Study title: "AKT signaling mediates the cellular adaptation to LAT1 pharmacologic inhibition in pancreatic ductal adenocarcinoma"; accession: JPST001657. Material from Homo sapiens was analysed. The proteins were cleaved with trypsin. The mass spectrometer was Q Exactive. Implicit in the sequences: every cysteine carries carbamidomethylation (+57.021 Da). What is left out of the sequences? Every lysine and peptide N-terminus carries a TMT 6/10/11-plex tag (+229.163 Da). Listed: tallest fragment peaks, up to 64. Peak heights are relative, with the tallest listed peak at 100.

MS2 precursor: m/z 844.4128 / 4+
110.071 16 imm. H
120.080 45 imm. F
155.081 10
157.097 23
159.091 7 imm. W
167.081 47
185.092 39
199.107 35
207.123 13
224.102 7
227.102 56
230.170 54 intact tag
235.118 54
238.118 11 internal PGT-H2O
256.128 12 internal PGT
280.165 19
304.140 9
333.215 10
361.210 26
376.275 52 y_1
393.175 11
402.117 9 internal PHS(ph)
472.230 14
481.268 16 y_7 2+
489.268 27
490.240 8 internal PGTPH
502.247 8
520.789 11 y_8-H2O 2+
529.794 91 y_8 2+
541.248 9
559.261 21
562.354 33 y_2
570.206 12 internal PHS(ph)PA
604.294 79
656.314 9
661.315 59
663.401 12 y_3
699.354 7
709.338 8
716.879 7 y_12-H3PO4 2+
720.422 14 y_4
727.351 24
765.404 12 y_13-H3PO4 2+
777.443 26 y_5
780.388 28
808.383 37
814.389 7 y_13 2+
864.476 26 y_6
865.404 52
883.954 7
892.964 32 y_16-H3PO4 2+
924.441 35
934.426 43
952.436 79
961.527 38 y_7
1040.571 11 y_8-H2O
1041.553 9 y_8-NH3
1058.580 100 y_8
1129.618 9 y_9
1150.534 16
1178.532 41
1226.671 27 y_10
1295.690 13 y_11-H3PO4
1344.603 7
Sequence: M(ox)QNGFGSPEPSLPGTPHS(ph)PAPPSGGTWK as its M+2 isotope
Confidence: very weak
Other possibilities: M(ox)QN(deam)GFGSPEPSLPGTPHS(ph)PAPPSGGTWK as its M+1 isotope [very weak]; MQNGFGSPEPSLP(ox)GTPHS(ph)PAPPSGGTWK as its M+2 isotope [very weak]; MQNGFGSP(ox)EPSLPGTPHS(ph)PAPPSGGTWK as its M+2 isotope [very weak]
Species: Homo sapiens
Measured neutral mass: 3373.622 Da (M+2 peak)